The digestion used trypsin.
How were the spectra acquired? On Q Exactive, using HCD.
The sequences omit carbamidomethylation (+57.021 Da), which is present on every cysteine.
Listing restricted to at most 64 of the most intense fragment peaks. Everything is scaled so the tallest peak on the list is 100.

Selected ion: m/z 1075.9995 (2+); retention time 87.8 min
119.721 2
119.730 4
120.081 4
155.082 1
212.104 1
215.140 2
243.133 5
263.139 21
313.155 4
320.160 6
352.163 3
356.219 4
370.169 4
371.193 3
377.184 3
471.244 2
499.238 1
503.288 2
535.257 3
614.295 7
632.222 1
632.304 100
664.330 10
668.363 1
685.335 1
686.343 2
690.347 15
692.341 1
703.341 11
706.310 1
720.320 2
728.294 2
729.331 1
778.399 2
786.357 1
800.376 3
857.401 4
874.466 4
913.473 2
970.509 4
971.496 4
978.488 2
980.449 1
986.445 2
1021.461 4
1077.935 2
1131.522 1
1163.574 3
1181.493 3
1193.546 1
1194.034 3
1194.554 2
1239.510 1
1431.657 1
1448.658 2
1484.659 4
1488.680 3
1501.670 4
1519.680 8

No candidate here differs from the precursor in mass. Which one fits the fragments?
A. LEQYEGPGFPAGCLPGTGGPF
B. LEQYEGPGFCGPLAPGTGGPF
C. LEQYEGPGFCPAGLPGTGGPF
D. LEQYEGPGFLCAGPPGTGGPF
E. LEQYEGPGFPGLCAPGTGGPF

Which one? B, LEQYEGPGFCGPLAPGTGGPF.

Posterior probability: 99%
Assignments: 263.14 -> y2, 320.16 -> y3, 377.18 -> y4, 535.26 -> y6, 632.30 -> y7, 703.34 -> y8, 913.47 -> y10, 970.51 -> y11, 1431.66 -> y15, 1488.68 -> y16, 243.13 -> b2, 371.19 -> b3, 720.32 -> b6, 1021.46 -> b9, 1181.49 -> b10, 1448.66 -> b13, 1519.68 -> b14, 614.30 -> y7-H2O, 685.34 -> y8-H2O, 1501.67 -> b14-H2O, 215.14 -> a2, 155.08 -> internal-GP, 212.10 -> internal-GPG, 370.17 -> internal-PGTGG, 120.08 -> immonium F